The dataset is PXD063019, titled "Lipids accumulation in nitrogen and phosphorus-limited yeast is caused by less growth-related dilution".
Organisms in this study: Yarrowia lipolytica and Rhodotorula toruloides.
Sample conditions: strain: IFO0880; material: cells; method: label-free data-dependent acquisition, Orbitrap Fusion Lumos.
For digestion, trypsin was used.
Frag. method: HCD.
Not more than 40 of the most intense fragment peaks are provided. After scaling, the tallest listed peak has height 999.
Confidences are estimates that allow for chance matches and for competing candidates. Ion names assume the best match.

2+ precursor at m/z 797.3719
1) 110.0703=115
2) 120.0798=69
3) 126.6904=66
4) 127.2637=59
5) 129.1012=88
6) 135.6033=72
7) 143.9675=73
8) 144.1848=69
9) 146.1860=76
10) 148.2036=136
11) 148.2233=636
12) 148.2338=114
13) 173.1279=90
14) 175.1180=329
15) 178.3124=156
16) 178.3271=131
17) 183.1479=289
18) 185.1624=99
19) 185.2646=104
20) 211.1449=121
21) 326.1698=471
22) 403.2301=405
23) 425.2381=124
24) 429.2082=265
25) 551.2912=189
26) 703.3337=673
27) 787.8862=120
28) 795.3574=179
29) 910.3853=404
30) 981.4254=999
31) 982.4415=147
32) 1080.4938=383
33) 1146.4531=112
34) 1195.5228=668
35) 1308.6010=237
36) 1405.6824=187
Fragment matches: y1+ +R at 175.1180, y5+ at 551.2912, y7+ +ED at 795.3574, y8+ +D at 910.3853, y9+ +A at 981.4254, y10+ +V at 1080.4938, y11+ +D at 1195.5228, y12+ +L at 1308.6010, y13++ +P at 703.3337, internal-PL-CO at 183.1479, internal-PL at 211.1449, internal-PLD at 326.1698, internal-PLDV at 425.2381, Imm-F at 120.0798
Putative IDs:
1. STPLDVADEDASFAR (prob. 0.99)
Modifications: none
Molecular formula: C67H104N18O27
Error: -1.6 ppm
Intensity explained: 61%
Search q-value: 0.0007
Source protein: Dynein heavy chain, cytoplasmic (FGENESH: predicted gene_1.107, A0A0K3CAS4)
Location: 2410-2424
Protein's organism: Rhodotorula toruloides
Precursor neutral mass: 1592.729 Da